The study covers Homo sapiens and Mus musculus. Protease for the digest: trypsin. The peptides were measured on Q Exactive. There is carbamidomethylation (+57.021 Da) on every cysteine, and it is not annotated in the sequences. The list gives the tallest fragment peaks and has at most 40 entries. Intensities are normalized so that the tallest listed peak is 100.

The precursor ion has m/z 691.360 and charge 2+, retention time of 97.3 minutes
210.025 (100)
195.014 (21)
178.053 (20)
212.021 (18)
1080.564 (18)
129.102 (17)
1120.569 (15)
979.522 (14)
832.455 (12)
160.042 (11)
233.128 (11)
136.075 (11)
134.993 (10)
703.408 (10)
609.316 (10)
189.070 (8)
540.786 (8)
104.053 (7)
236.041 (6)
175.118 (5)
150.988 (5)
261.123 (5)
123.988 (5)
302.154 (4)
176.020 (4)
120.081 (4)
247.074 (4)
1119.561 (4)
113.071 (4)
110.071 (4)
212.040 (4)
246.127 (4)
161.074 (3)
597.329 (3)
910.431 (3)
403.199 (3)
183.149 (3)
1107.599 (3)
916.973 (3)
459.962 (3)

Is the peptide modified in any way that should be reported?
No, nothing to report.

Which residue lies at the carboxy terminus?
R, that is, arginine.

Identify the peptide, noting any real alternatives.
{"GMITFESIEKAR": "confident"}

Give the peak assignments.
1080.564 y(9)
979.522 y(8)
832.455 y(7)
703.408 y(6)
189.070 b(2)
540.786 y(9)++
104.053 Imm-M
175.118 y(1)
302.154 b(3)
120.081 Imm-F
161.074 a(2)
597.329 y(10)++
403.199 b(4)

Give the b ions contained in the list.
b2, b3 and b4.